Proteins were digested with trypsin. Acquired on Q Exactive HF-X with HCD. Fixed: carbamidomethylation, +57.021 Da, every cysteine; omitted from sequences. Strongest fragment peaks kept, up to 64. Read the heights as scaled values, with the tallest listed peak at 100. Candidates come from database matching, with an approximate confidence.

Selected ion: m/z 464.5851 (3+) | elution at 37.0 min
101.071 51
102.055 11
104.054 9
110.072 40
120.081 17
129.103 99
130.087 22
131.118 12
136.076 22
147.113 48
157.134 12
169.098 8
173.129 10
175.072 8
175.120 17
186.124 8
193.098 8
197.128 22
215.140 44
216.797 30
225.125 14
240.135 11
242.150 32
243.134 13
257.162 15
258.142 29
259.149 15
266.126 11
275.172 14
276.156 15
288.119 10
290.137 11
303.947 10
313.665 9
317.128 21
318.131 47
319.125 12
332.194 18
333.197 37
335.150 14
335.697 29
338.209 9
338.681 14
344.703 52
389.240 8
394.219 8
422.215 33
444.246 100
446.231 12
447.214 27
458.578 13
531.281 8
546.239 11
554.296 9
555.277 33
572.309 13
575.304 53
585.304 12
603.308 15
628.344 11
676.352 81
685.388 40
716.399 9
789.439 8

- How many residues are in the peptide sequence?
  13 residues in total.

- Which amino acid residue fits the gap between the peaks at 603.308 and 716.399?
  Observed difference: 113.091. Matching residue: leucine or isoleucine (L/I). Residue mass: 113.084.

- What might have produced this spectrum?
  1. GKKDSSITGELEK [0.99]

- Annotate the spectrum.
  102.055 → E immonium
129.103 → y_1-H2O
130.087 → y_1-NH3
147.113 → y_1
169.098 → b_2-NH3
186.124 → b_2
276.156 → y_2
288.119 → int(TGE)
338.681 → y_6++
389.240 → y_3
458.578 → precursor-H2O+++
575.304 → y_5
585.304 → b_6-H2O
603.308 → b_6
676.352 → y_6
716.399 → b_7
789.439 → y_7

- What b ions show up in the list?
  b2, b6 and b7.

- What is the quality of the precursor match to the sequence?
  Error in ppm: +2.2 (calculated m/z 464.5841).

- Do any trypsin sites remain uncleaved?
  2; cleavage was missed after K2 and K3.